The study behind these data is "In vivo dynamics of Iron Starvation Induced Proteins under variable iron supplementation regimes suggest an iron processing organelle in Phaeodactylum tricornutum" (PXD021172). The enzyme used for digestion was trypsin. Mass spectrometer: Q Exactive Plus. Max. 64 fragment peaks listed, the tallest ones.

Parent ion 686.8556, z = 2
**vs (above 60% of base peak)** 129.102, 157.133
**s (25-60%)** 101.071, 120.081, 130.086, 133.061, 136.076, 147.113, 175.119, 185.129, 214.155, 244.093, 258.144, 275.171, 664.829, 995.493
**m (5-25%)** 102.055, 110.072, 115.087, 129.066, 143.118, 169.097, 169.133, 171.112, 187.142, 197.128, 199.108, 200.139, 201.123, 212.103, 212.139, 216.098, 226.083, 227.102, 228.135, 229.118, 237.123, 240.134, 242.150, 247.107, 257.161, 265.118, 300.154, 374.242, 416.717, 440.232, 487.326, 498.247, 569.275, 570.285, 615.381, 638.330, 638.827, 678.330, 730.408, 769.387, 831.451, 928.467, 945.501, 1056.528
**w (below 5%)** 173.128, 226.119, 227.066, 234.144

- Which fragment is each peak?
  147.113 [y1+ +K], 275.171 [y2+ +Q], 374.242 [y3+ +V], 487.326 [y4+ +L], 615.381 [y5+ +Q], 730.408 [y6+ +D], 831.451 [y7+ +T], 945.501 [y8+ +N], 185.129 [b2+ +AL], 300.154 [b3+ +D], 129.102 [y1-H2O+], 130.086 [y1-NH3+], 257.161 [y2-H2O+], 258.144 [y2-NH3+], 928.467 [y8-NH3+], 1056.528 [y9-NH3+], 157.133 [a2+], 101.071 [immonium Q]

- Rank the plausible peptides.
  ALDQNTDQLVQK
Confidence in the match: 0.99

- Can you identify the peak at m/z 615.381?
  It is y5+ at m/z 615.381: the last 5 residues (QLVQK), charge 1+.